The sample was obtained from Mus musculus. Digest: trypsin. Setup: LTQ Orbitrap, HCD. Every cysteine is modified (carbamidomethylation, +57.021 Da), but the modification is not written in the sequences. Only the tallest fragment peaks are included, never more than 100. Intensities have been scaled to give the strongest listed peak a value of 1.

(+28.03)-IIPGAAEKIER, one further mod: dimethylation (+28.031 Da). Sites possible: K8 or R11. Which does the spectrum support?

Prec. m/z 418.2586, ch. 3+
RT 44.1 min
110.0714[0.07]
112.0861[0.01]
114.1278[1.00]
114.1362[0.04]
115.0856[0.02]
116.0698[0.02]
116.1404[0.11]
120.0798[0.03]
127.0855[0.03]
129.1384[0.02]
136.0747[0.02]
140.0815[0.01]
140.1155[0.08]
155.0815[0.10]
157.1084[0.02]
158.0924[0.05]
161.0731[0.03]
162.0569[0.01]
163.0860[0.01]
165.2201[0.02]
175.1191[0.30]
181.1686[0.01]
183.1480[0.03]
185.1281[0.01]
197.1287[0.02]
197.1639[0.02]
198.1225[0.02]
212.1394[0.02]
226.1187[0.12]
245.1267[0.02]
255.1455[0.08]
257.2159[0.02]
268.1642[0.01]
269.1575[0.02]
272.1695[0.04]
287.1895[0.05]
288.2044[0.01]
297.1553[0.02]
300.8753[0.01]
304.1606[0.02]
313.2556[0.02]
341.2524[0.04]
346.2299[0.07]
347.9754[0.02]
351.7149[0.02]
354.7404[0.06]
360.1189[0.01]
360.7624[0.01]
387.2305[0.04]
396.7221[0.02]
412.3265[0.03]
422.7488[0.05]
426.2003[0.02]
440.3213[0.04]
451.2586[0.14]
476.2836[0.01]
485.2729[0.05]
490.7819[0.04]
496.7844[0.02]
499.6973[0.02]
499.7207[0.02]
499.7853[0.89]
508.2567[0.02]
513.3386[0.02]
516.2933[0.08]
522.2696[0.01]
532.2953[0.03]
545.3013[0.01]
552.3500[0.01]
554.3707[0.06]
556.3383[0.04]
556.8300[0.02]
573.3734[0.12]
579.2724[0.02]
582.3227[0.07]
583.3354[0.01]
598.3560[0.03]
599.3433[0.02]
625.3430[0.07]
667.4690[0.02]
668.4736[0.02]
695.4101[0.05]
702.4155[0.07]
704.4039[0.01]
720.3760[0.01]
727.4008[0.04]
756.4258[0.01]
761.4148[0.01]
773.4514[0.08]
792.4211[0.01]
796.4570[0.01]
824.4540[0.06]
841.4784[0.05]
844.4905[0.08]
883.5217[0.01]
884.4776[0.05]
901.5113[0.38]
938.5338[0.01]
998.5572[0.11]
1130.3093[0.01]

The position is K8, as in (+28.03)-IIPGAAEK(+28.03)IER. ion(s): y1+ at 175.1191 and y2+ at 304.1606 | fits: K8 | does not fit: R11.

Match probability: 90%
Fragment assignments: 112.09 is immonium R-NH3, 114.13 is a1+, 127.09 is internal PG-CO, 155.08 is internal PG, 157.11 is y1-H2O+, 158.09 is y1-NH3+, 175.12 is y1+, 226.12 is internal PGA, 268.16 is internal IPG, 287.19 is y4++, 297.16 is internal PGAA, 304.16 is y2+, 351.71 is y5++, 387.23 is y6++, 422.75 is y7++, 426.20 is internal PGAAE, 451.26 is y8++, 490.78 is y9-H2O++, 499.79 is y9++, 573.37 is y4+, 582.32 is internal PGAAEK(+28.03), 702.42 is y5+, 756.43 is y6-NH3+, 773.45 is y6+, 844.49 is y7+, 884.48 is y8-NH3+, 901.51 is y8+, 998.56 is y9+